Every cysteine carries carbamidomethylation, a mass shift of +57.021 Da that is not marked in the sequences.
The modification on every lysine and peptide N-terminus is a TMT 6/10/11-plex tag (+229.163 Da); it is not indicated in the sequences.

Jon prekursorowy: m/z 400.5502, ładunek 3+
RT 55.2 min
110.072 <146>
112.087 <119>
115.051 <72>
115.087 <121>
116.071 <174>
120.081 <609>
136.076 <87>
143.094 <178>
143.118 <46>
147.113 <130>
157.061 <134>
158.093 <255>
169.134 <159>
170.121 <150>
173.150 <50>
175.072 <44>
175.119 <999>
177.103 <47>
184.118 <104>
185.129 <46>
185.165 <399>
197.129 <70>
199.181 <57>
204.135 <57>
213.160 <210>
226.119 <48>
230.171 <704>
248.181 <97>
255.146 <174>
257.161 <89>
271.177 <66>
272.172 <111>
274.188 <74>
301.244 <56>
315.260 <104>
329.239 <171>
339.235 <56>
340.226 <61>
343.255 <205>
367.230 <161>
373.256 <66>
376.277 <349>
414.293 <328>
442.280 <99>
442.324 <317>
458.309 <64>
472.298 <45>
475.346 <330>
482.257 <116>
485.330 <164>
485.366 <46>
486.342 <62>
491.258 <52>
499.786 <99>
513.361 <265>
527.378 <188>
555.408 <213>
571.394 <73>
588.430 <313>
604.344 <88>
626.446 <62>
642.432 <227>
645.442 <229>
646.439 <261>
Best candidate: HDEFGLPR (prob. 95%)
Molecular formula: C51[13C]4H83N14[15N]O15; Calculated monoisotopic mass: 1198.6298 Da; Intensity explained: 34%; Bond coverage: 5 of 7; Protein match: RE39339p (Pdpr, Q8MQN6); Protein positions: 518-525; Precursor neutral mass: 1198.629 Da; Order not shown by the fragments: E3-F4, G5-L6
Peak assignments:
175.119 → y1
230.171 → whole tag
120.081 → immonium F
158.093 → y1-NH3
255.146 → y2-NH3
367.230 → b1
110.072 → immonium H
112.087 → immonium R-NH3
482.257 → b2
272.172 → y2
184.118 → b1^2+
442.280 → y4
339.235 → a1

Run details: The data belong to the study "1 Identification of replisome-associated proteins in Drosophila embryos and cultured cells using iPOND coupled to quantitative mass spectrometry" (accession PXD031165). Sample organism: Drosophila melanogaster. Recorded for this sample: extract: iPOND streptavidin pull-down of EdU-labelled nascent chromatin; multiplexed conditions: EdU pulse and thymidine chase replicates. Protein digestion was performed with trypsin. Peptide fragmentation: HCD.